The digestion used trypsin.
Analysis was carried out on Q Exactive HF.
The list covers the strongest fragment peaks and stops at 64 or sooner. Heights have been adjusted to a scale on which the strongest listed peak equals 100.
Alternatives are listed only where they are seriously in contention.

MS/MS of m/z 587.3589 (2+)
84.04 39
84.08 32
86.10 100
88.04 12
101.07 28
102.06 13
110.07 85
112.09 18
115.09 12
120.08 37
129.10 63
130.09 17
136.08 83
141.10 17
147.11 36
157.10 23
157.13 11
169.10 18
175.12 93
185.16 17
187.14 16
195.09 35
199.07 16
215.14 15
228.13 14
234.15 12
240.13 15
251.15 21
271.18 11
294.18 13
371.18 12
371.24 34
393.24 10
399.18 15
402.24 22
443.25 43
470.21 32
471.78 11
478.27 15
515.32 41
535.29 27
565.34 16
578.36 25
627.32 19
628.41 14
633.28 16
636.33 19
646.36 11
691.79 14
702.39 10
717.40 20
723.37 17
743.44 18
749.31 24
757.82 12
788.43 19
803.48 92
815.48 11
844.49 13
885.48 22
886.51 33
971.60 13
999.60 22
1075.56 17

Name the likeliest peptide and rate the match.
{"LTRPAYIALR": "95%"}

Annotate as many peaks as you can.
86.10: imm L/I, 175.12: y1, 803.48: y7, 136.08: imm Y, 371.24: b3, 886.51: b8, 578.36: p-H2O^2, 999.60: b9, 402.24: y7^2, 112.09: imm R-NH3, 187.14: a2, 215.14: b2, 971.60: a9, 271.18: y2-NH3, 815.48: b7, 471.78: y8-NH3^2, 702.39: b6

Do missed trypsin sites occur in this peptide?
Count: 0.

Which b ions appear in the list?
b2, b3, b6, b7, b8 and b9.